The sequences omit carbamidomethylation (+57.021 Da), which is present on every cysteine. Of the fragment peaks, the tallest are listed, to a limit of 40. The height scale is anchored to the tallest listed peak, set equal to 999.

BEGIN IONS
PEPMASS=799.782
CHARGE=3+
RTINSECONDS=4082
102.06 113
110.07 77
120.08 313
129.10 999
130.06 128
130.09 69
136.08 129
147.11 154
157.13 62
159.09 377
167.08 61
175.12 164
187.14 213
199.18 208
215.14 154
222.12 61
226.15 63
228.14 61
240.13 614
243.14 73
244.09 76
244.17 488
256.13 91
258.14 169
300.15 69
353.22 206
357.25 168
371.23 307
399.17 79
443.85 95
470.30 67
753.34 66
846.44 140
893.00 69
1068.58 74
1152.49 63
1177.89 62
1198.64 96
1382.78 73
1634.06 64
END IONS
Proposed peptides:
#1 EKIIEPSAFALNELEKLDLPK (confidence 90%)
Mods: none | Molecular formula: C110H181N25O34 | Backbone bonds with an ion: 7 of 20 | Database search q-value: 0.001 | Order taken from the database: E1-K2, I4-E5, P6-F9, A10-D18
Interpreted peaks: 102.06: a1; 120.08: immonium F; 129.10: y1-H2O; 130.09: y1-NH3; 147.11: y1; 215.14: int IE-CO; 226.15: y2-H2O; 228.14: int LN; 240.13: b2-H2O; 243.14: int IE; 244.09: int NE; 244.17: y2; 256.13: int PSA; 258.14: b2; 353.22: b3-H2O; 357.25: y3; 371.23: b3; 470.30: int KLDL; 893.00: y16²⁺; 1068.58: b10-H2O; 1382.78: y12

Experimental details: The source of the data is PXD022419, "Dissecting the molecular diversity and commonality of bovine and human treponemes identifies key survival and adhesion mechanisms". Sample conditions: material: cell pellet. The proteins were cleaved with trypsin. MS/MS acquired on Q Exactive.